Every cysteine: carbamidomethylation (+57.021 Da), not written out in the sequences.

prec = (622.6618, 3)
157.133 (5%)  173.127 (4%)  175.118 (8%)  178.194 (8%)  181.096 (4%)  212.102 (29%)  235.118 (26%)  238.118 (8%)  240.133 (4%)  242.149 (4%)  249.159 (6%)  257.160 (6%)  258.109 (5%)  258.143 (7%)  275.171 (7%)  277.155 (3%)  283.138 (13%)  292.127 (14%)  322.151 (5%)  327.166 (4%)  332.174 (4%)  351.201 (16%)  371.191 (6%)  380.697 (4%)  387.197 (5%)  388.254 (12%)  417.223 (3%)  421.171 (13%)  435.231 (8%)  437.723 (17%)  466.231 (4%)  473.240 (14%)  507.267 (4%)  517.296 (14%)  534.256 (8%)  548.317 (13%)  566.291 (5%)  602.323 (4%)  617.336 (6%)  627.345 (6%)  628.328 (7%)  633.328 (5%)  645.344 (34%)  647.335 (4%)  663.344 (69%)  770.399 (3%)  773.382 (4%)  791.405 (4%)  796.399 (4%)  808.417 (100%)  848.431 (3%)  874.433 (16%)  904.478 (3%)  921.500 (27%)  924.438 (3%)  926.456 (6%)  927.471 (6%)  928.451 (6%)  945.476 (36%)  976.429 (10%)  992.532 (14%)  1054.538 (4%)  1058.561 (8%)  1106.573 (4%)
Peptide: PHSLLDPNAIYQELQK
ID confidence: 0.99
Mods: none
Molecular formula: C84H132N22O26
Theoretical neutral mass: 1864.9683 Da
Intensity explained: 82%
Backbone bonds with an ion: 13 of 15
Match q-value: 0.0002
Protein: Long-chain fatty acid transport protein 1 (SLC27A1, Q6PCB7)
Precursor neutral mass: 1864.964 Da
Residues the ladder does not order: P1-H2, Q15-K16
Labelled peaks:
* 212.102 = int. PN
* 235.118 = b_2
* 242.149 = int. LQ
* 249.159 = int. IY-CO
* 257.160 = y_2-H2O
* 258.109 = int. QE
* 258.143 = y_2-NH3
* 275.171 = y_2
* 277.155 = int. IY
* 283.138 = int. PNA
* 292.127 = int. YQ
* 322.151 = b_3
* 332.174 = b_6^2
* 371.191 = int. QEL
* 380.697 = b_7^2
* 388.254 = y_3
* 417.223 = b_4-H2O
* 421.171 = int. YQE
* 435.231 = b_4
* 437.723 = b_8^2
* 473.240 = b_9^2
* 517.296 = y_4
* 534.256 = int. IYQE
* 548.317 = b_5
* 602.323 = y_10^2
* 627.345 = y_5-H2O
* 628.328 = y_5-NH3
* 645.344 = y_5
* 663.344 = b_6
* 796.399 = b_14^2
* 808.417 = y_6
* 874.433 = b_8
* 904.478 = y_7-NH3
* 921.500 = y_7
* 927.471 = b_9-H2O
* 928.451 = b_9-NH3
* 945.476 = b_9
* 992.532 = y_8
* 1058.561 = b_10
* 1106.573 = y_9

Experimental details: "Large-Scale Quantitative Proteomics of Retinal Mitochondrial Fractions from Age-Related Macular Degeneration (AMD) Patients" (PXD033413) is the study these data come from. Biological source: Homo sapiens. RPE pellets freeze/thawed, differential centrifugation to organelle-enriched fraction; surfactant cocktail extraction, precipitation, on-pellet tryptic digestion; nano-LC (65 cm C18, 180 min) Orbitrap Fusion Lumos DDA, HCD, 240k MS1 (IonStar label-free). Recorded for this sample: material: retinal pigment epithelium, organelle-enriched fraction; clinical group: early AMD (Minnesota Grading System stage 2). Proteins were proteolysed with trypsin. Acquired on Orbitrap Fusion Lumos.